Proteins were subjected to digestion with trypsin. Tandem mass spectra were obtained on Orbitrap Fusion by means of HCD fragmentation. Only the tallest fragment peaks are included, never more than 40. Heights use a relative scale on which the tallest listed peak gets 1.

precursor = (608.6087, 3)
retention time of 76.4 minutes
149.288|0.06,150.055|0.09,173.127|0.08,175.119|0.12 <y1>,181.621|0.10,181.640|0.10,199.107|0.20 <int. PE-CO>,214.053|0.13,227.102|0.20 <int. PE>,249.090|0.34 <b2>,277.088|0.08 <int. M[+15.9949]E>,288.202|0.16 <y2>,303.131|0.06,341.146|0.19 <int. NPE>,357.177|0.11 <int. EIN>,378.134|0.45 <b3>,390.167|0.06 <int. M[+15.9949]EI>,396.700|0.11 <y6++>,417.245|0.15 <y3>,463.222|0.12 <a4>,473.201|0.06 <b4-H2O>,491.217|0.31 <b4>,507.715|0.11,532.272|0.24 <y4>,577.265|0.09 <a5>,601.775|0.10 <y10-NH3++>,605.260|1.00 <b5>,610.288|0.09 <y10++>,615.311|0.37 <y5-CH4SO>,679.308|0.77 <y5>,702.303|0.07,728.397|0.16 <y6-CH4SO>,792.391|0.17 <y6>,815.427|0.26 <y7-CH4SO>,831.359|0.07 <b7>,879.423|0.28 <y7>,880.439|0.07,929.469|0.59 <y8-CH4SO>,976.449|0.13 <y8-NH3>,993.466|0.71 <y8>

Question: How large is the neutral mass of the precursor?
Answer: 1822.804 Da [(m/z − 1.00728) × 3].

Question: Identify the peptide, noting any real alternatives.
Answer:
* TM[+15.9949]EINPENSIM[+15.9949]DELR - near certain, 99%

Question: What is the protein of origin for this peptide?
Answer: Heat shock protein 90-2 (HSP90-2, P55737), residues 604 to 618; number of other genes with the same peptide: 11.

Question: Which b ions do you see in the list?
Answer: b2, b3, b4, b5 and b7.